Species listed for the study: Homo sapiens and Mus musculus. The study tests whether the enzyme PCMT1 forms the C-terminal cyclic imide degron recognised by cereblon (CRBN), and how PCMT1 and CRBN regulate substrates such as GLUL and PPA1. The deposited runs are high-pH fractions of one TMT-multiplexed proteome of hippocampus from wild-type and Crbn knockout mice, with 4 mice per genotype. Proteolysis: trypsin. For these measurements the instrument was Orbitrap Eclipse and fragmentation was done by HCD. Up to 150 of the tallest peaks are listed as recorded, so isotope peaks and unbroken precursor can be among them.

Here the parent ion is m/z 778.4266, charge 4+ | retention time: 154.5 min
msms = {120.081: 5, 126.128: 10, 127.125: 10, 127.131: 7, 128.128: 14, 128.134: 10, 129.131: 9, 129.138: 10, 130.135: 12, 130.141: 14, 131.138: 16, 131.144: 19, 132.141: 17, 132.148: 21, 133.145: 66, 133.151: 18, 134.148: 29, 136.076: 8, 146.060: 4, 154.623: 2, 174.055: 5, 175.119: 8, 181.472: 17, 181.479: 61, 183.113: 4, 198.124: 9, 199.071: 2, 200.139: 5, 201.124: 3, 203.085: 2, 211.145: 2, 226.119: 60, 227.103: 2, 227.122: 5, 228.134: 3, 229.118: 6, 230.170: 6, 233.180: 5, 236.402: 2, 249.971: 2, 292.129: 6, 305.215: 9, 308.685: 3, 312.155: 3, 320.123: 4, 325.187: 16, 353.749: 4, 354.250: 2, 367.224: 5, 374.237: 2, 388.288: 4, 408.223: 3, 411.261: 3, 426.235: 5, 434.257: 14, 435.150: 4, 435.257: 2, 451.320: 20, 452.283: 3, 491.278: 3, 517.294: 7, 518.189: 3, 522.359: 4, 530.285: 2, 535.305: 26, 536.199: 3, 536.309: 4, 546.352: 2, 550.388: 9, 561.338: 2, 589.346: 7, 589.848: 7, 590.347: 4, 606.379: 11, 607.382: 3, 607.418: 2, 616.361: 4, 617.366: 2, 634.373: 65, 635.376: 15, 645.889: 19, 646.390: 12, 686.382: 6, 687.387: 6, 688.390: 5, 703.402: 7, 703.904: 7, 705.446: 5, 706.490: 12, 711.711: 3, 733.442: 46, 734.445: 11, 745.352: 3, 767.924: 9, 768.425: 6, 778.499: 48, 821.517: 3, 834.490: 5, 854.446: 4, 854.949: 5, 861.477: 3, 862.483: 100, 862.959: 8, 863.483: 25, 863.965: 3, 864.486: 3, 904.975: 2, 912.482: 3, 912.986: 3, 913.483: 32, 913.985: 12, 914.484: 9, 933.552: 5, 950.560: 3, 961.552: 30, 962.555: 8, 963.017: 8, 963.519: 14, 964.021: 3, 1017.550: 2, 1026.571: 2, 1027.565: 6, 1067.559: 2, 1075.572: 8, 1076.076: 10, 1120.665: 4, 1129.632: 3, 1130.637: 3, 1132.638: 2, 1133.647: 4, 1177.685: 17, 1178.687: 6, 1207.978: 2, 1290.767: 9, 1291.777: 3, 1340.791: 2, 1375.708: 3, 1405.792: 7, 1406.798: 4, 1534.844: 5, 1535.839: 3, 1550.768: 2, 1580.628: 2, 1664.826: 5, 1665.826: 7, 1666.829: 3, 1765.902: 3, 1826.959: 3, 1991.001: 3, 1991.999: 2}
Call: (+304.21)-ETVVEVPQVTW(+3.99)EDIGGLEDVK(+304.21)R [fairly confident]
Modified residues: a TMTpro tag on the N-terminus, oxidation to kynurenine on W11 and a TMTpro tag on K21
Elemental formula: C125[13C]14H226N30[15N]4O45
Precursor error: -0.6 ppm
Cleavages seen: 19 of 21
Protein's organism: Homo sapiens
Peak labels: 862.483: b5, 133.145: tag reporter, 634.373: b3, 226.119: PQ internal, 733.442: b4, 913.483: y13(2+), 961.552: b6, 134.148: tag reporter, 535.305: b2, 863.483: b5 M+1, 132.148: tag reporter, 131.144: tag reporter, 645.889: y9(2+), 133.151: tag reporter, 132.141: tag reporter, 1177.685: y8, 131.138: tag reporter, 325.187: VPQ internal, 635.376: b3 M+1, 128.128: tag reporter, 963.519: y14(2+) M+1, 130.141: tag reporter, 434.257: b1, 913.985: y13(2+) M+1, 646.390: y9(2+) M+1, 706.490: y3, 130.135: tag reporter, 734.445: b4 M+1, 606.379: a3, 129.138: tag reporter, 1076.076: y16(2+) M+1, 126.128: tag reporter, 127.125: tag reporter, 128.134: tag reporter, 129.131: tag reporter, 767.924: y11(2+), 914.484: y13(2+) M+2, 1290.767: y9, 198.124: PQ-28 internal, 305.215: tag ion, 963.017: y14(2+), 962.555: b6 M+1, 175.119: y1, 1075.572: y16(2+), 862.959: y12(2+), 703.904: y10(2+) M+1, 127.131: tag reporter, 517.294: b2-18, 703.402: y10(2+), 589.848: y8(2+) M+1, 589.346: y8(2+), 1405.792: y10, 292.129: TW(+3.99) internal, 1178.687: y8 M+1, 229.118: VE internal, 768.425: y11(2+) M+1, 227.122: PQ internal M+1, 834.490: a5, 200.139: QV-28 internal, 854.949: y12-17(2+) M+1, 933.552: a6, 705.446: a4, 426.235: PQVT internal, 1534.844: y11, 183.113: TV-18 internal, 854.446: y12-17(2+), 536.309: b2 M+1, 590.347: y8(2+) M+2, 616.361: b3-18, 353.749: y3(2+), 1120.665: y7, 320.123: W(+3.99)E internal, 1406.798: y10 M+1, 435.150: W(+3.99)ED internal, 821.517: y4, 201.124: TV internal, 536.199: TW(+3.99)ED internal, 228.134: QV internal, 964.021: y14(2+) M+2, 950.560: y5, 1291.777: y9 M+1, 745.352: PQVTW(+3.99)E internal, 1535.839: y11 M+1, 411.261: y4(2+), 864.486: b5 M+2, 607.382: a3 M+1, 607.418: y2, 435.257: b1 M+1, 904.975: y13-17(2+), 617.366: b3-18 M+1, 354.250: y3(2+) M+1